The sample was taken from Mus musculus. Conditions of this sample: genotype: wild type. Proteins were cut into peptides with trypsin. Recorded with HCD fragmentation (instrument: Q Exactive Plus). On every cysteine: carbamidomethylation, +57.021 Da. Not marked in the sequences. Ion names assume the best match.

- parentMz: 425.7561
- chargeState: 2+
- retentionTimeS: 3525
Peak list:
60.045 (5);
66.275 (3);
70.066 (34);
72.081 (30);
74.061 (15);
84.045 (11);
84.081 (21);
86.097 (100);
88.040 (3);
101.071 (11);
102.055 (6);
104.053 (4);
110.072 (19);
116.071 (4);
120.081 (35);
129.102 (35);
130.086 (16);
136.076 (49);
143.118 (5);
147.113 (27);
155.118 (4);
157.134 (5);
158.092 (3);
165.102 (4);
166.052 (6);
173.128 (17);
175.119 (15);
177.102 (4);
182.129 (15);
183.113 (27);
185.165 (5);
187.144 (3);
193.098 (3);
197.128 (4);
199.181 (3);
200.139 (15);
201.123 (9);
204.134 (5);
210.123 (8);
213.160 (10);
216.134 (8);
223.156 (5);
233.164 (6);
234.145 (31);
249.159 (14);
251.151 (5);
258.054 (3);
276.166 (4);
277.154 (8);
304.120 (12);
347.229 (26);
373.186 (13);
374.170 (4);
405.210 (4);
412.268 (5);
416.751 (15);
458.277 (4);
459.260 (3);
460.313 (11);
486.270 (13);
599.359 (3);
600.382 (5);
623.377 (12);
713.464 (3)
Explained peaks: 147.113 (y1) | 234.145 (y2) | 347.229 (y3) | 460.313 (y4) | 623.377 (y5) | 129.102 (y1-H2O) | 130.086 (y1-NH3) | 216.134 (y2-H2O) | 210.123 (b2-H2O) | 373.186 (b3-H2O) | 374.170 (b3-NH3) | 486.270 (b4-H2O) | 599.359 (b5-H2O) | 101.071 (a1) | 200.139 (a2) | 416.751 (p-H2O²⁺) | 173.128 (internal LS-CO) | 183.113 (internal LS-H2O) | 201.123 (internal LS) | 249.159 (internal YI-CO) | 277.154 (internal YI) | 60.045 (imm(S)) | 72.081 (imm(V)) | 84.045 (imm(Q-NH3)) | 84.081 (imm(K-NH3)) | 86.097 (imm(L/I)) | 136.076 (imm(Y))
First choice: QVYILSK, 99%
PTMs: none | Monoisotopic mass: 849.4960 Da | Precursor error: +1.9 ppm | Intensity explained: 66% | Measured neutral mass: 849.498 Da | Specificity: one end was not made by the enzyme